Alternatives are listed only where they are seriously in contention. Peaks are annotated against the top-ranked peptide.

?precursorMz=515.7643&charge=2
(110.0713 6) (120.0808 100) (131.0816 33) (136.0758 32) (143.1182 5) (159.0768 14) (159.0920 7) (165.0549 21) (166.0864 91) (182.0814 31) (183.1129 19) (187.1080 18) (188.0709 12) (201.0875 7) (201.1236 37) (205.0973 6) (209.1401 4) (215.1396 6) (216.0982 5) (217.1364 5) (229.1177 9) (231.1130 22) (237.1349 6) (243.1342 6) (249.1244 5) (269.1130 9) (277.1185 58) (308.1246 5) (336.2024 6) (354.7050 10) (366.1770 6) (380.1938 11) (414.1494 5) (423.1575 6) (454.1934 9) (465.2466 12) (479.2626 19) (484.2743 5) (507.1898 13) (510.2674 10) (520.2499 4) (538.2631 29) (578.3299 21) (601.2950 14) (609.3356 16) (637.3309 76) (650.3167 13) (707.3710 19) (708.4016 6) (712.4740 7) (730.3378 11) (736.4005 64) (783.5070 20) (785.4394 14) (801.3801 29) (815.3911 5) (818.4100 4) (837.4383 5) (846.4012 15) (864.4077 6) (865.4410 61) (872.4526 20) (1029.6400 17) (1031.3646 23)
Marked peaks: y1 +F at 166.0864; y7 at 872.4526; b2 +SA at 159.0768; b5 +LEH at 538.2631; b6 +V at 637.3309; b7 +V at 736.4005; b8 +E at 865.4410; y2-H2O at 277.1185; b5-H2O at 520.2499; a2 at 131.0816; a5 at 510.2674; a6 at 609.3356; a7 at 708.4016; internal VE-CO at 201.1236; internal HV-CO at 209.1401; internal LE-CO at 215.1396; internal VE at 229.1177; internal HV at 237.1349; internal LE at 243.1342; internal HVV at 336.2024; internal EHV at 366.1770; internal LEH at 380.1938; internal EHVV at 465.2466; internal LEHV at 479.2626; imm. H at 110.0713; imm. F at 120.0808
Proposed sequence: SALEHVVEF
Confidence in the match: confident, 99%
Alternative assignments: none in contention
Elemental formula: C47H71N11O15 | Mass error: +0.9 ppm | Share of listed intensity explained: 60% | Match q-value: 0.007 | Protein's organism: Homo sapiens | Precursor neutral mass: 1029.514 Da | Residues whose order the peaks leave open: S1-A2, L3-H5

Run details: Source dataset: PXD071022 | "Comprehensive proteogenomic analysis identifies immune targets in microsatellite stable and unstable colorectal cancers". The material is from Homo sapiens. Conditions of this sample: material: primary tumor tissue (large intestine); clinical group: colorectal adenocarcinoma; extract: HLA class I peptides (W6/32 immunoprecipitation). The analysis was done without digesting the sample with a protease. MS used: Orbitrap Ascend.